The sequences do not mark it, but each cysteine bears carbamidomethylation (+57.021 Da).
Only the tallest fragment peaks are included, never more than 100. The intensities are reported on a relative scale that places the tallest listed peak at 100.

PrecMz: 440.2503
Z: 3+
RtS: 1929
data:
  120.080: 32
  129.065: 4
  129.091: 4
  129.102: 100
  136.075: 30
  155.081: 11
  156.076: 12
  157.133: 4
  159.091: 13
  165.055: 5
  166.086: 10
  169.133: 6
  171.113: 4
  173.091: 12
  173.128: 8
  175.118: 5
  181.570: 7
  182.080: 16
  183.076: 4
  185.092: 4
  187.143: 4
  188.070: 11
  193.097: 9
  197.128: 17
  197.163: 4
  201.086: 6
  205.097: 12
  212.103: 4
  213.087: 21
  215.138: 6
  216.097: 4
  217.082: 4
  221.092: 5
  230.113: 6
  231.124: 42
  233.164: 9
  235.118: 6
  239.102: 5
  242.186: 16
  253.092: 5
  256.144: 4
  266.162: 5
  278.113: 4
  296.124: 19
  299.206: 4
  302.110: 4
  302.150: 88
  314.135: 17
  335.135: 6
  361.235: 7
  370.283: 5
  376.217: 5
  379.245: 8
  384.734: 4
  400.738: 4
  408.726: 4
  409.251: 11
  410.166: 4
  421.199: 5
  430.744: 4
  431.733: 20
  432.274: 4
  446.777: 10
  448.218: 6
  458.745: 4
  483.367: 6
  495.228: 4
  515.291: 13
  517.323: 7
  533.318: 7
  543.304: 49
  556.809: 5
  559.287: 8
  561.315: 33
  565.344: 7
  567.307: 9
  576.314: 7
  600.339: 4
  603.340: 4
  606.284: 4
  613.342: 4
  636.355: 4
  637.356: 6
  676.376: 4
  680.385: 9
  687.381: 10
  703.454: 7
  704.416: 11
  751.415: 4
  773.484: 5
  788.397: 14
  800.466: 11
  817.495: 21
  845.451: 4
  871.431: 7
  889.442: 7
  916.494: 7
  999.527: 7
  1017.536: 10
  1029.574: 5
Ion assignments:
242.186	b2+ +IK
370.283	b3+ +K
483.367	b4+ +I
703.454	b6+ +GY
817.495	b7+ +N
409.251	b7++
1029.574	b9+ +PD
515.291	b9++
171.113	y2-H2O+
800.466	b7-NH3+
400.738	b7-NH3++
556.809	b10-H2O++
136.075	immonium Y
Leading candidate: IKKIGYNPDTVA
Certainty: highly likely
PTMs: none
Monoisotopic mass: 1317.7293 Da
Error: -0.1 ppm
Cleavages seen: 6 of 11
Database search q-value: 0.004
Precursor neutral mass: 1317.729 Da
Termini: one end was not made by the enzyme
Order not shown by the fragments: I1-K2, G5-Y6, P8-D9, T10-A12

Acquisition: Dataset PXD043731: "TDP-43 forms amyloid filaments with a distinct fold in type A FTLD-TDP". The sample material stems from Homo sapiens. The enzyme used for digestion was chymotrypsin. Acquired on Orbitrap Eclipse with HCD.